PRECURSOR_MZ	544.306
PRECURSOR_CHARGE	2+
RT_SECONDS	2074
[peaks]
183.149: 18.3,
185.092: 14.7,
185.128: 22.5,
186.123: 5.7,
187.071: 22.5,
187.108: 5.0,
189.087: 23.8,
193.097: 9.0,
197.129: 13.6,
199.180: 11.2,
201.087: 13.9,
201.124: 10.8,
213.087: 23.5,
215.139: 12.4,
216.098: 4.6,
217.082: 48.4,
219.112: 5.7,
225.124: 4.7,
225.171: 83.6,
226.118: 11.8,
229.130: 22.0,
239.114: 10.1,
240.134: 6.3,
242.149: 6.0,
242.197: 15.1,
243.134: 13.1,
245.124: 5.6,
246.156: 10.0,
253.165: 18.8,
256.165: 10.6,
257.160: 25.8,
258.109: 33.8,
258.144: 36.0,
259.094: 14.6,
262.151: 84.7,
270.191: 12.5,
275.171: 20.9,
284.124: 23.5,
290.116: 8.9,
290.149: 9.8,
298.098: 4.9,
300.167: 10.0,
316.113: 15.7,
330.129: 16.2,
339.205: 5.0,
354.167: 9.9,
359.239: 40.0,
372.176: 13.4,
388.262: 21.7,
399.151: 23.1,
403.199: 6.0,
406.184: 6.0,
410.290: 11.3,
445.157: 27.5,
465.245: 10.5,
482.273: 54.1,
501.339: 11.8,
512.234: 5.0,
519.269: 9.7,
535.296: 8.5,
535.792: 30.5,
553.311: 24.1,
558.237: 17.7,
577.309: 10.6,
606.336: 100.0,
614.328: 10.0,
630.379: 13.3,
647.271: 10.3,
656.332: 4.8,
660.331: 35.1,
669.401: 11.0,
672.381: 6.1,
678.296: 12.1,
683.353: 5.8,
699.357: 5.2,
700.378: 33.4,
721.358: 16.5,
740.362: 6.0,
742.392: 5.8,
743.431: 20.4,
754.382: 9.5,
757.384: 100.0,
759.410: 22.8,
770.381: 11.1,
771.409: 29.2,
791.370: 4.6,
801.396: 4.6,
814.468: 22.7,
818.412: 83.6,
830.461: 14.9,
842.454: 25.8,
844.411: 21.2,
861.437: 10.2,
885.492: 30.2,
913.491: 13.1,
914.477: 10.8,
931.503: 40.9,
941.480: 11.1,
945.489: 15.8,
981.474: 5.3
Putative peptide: RLPDAFAAAR 0.99
Molecular formula: C48H78N16O13; Species: Leishmania mexicana
Interpreted peaks:
| m/z | ion |
|---|---|
| 246.156 | y2+ |
| 535.296 | y5+ |
| 606.336 | y6+ |
| 721.358 | y7+ |
| 818.412 | y8+ |
| 931.503 | y9+ |
| 270.191 | b2+ |
| 482.273 | b4+ |
| 553.311 | b5+ |
| 700.378 | b6+ |
| 771.409 | b7+ |
| 842.454 | b8+ |
| 913.491 | b9+ |
| 229.130 | y2-NH3+ |
| 300.167 | y3-NH3+ |
| 801.396 | y8-NH3+ |
| 914.477 | y9-NH3+ |
| 253.165 | b2-NH3+ |
| 465.245 | b4-NH3+ |
| 683.353 | b6-NH3+ |
| 754.382 | b7-NH3+ |
| 242.197 | a2+ |
| 672.381 | a6+ |
| 885.492 | a9+ |
| 535.792 | parent-NH3++ |
| 284.124 | int(PDA) |
| 290.149 | int(AFA) |
Apparently also in the isolation window: AADAEELLQK/2 at m/z 544.28, with b3+ 258.109, y2+ 275.171, y4+ 501.339, y5+ 630.379, y7+ 830.461, y8+ 945.489

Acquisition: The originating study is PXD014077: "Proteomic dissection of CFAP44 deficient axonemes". The biological material was derived from Leishmania mexicana MHOM/GT/2001/U1103. Conditions of this sample: strain: MHOM/GT/2001/U1103 Cas9 T7; material: flagellar skeletons (axonemes) of promastigotes; genotype: parental (Cas9 T7); extract: detergent- and salt-insoluble flagellar skeleton fraction. Proteins were cut into peptides with trypsin. Instrument: Q Exactive, HCD.